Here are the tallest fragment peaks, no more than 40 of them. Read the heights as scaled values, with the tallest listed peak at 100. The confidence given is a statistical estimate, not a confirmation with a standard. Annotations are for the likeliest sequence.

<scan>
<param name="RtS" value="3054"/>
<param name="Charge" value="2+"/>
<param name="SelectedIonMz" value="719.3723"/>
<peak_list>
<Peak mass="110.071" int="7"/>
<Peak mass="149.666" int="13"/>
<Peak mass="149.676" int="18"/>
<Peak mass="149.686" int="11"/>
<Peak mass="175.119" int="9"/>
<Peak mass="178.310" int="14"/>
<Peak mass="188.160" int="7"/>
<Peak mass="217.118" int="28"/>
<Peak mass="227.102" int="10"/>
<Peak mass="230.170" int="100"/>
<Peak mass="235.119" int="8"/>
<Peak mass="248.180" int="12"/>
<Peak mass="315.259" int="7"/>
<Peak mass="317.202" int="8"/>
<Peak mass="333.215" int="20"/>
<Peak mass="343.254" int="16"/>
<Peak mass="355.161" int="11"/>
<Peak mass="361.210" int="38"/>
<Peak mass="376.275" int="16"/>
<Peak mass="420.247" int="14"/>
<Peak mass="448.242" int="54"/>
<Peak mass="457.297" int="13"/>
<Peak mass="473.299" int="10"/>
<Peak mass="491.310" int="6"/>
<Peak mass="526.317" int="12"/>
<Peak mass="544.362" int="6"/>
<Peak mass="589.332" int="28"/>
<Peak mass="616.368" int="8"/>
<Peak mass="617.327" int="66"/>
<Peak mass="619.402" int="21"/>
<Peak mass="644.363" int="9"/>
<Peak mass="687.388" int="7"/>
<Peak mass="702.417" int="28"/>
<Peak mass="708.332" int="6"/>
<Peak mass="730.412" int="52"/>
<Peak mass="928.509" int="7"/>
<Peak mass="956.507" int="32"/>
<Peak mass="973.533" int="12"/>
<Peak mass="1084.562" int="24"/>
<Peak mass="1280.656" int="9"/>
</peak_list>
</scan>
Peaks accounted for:
- y2, 217.118
- y6, 708.332
- b1, 343.254
- b2, 457.297
- b3, 617.327
- b4, 730.412
- b6, 956.507
- b7, 1084.562
- a1, 315.259
- a3, 589.332
- a4, 702.417
- a6, 928.509
- PEQ internal, 355.161
- Imm-H, 110.071
- tag ion, 230.170
Call: (tmt)-INC(cam)IPEQHPT
Estimated confidence: 99%
PTMs: a TMT 6/10/11-plex tag on the N-terminus and carbamidomethylation on C3; Chemical formula: C59[13C]4H101N16[15N]O19S; Theoretical neutral mass: 1436.7285 Da; Precursor mass error: +1.1 ppm; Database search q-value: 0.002; Protein: Sucrase-isomaltase, intestinal (Sis, F8VQM5); Protein positions: 65-74; Organism: Mus musculus; Specificity: one end was not made by the enzyme

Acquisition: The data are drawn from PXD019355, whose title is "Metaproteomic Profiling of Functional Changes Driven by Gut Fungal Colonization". Organism: Mus musculus. Jejunal tissue lysed by bead-beating, trypsin digested, TMT 6-plex labelled, C18 nanoLC 120 min gradient, Orbitrap Fusion Lumos with MS2 and MS3 (SPS) acquisition. Enzyme used for proteolysis: trypsin. Spectra were acquired by HCD fragmentation; the instrument was Orbitrap Fusion Lumos.